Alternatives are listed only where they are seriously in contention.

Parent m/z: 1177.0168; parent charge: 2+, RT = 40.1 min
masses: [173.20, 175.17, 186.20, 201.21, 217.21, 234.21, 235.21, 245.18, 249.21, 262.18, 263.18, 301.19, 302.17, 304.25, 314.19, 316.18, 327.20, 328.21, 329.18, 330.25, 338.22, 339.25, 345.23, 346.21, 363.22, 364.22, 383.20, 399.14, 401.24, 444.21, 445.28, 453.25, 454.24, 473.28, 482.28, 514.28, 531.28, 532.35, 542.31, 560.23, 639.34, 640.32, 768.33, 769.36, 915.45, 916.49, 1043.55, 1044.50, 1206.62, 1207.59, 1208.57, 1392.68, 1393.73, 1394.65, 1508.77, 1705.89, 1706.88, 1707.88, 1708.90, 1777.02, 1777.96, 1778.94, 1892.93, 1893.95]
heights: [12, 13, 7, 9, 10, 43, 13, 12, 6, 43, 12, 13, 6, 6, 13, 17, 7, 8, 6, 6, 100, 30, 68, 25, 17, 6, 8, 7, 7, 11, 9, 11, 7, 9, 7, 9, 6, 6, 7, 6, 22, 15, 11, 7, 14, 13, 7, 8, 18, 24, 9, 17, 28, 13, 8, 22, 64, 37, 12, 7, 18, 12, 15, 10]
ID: NFTVDAPTDSVYQFEGEDYR
Assignment confidence: 99%
Modifications: none
Molecular formula: C104H145N25O38
Calculated monoisotopic mass: 2352.0182 Da
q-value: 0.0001
Taxon: Apis mellifera
Explained peaks: 175.17 is y1 | 234.21 is a2 | 245.18 is b2-NH3 | 262.18 is b2 | 338.22 is y2 | 345.23 is b3-H2O | 363.22 is b3 | 364.22 is b3 13C | 444.21 is b4-H2O | 453.25 is y3 | 560.23 is b5-NH3 | 639.34 is y5 | 768.33 is y6 | 769.36 is y6 13C | 915.45 is y7 | 1043.55 is y8 | 1206.62 is y9 | 1392.68 is y11 | 1705.89 is y14 | 1777.02 is y15

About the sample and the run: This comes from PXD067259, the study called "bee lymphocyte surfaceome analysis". The sample is from Apis mellifera. Sample details: material: hemocytes; extract: cell-surface tryptic shaving peptides. Proteins were proteolysed with trypsin. Spectra were acquired by HCD fragmentation; the instrument was Orbitrap Exploris 240. Fragments were measured at unit resolution, so match them within 0.5 m/z.